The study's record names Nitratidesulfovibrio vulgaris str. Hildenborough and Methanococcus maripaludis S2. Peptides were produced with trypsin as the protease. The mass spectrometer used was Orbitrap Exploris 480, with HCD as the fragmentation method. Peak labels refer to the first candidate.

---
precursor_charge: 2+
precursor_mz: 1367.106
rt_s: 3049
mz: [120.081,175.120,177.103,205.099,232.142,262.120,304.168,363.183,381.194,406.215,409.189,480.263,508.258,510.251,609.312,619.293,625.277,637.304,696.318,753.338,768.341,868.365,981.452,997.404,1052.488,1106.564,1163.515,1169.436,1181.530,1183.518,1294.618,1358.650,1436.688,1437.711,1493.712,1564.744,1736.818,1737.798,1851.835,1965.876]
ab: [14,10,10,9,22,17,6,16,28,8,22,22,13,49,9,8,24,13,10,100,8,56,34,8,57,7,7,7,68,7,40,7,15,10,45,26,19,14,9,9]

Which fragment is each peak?
175.120  y1
232.142  y2
363.183  y3
510.251  y4
625.277  y5
696.318  y6
753.338  y7
868.365  y8
981.452  y9
1052.488  y10
1181.530  y11
1294.618  y12
1436.688  y14
1493.712  y15
1564.744  y16
1851.835  y19
1965.876  y20
205.099  b2
262.120  b3
409.189  b4
508.258  b5
637.304  b6
768.341  b7
997.404  b9
1163.515  y11-H2O
619.293  b6-H2O
177.103  a2
381.194  a4
480.263  a5
304.168  internal GFV
120.081  imm(F)

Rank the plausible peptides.
GFGFVEMNDGDAGAAIEALDGADFMGR [99%]

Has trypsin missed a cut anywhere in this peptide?
None.

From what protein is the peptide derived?
RNA-binding protein (DVU_2215, Q729Y2, Nitratidesulfovibrio vulgaris), residues 45 to 71.

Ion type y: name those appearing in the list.
y1, y2, y3, y4, y5, y6, y7, y8, y9, y10, y11, y12, y14, y15, y16, y19 and y20.